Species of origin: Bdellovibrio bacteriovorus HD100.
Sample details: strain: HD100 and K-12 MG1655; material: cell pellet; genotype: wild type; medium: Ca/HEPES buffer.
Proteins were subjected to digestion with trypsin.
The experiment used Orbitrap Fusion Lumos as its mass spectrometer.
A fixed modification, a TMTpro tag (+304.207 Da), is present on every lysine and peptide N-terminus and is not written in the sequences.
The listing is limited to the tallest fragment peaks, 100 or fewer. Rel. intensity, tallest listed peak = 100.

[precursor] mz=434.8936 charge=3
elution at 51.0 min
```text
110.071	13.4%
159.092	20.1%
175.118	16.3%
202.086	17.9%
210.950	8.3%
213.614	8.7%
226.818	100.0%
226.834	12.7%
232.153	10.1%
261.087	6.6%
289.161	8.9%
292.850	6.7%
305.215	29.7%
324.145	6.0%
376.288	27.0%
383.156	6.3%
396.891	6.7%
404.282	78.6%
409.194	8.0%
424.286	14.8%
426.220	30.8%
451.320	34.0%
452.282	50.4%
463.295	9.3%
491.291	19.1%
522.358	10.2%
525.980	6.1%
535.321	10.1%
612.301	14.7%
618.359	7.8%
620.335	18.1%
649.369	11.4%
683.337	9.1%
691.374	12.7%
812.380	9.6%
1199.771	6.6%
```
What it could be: {"WEAWHNR": "99%"}
Mods: only the fixed ones
Formula: C54[13C]7H84N16[15N]2O14
Mass error: -0.0 ppm
Intensity explained: 34%
Protein match: Uncharacterized protein (Bd1956, Q6MLQ1)
Residues: 34-40
Residues whose order the peaks leave open: none
Identified fragments: 110.071 [imm H], 159.092 [imm W], 175.118 [y1], 213.614 [y3²⁺], 289.161 [y2], 305.215 [cleaved tag], 409.194 [y3-NH3], 426.220 [y3], 463.295 [a1], 491.291 [b1], 612.301 [y4], 620.335 [b2], 683.337 [y5], 691.374 [b3], 812.380 [y6]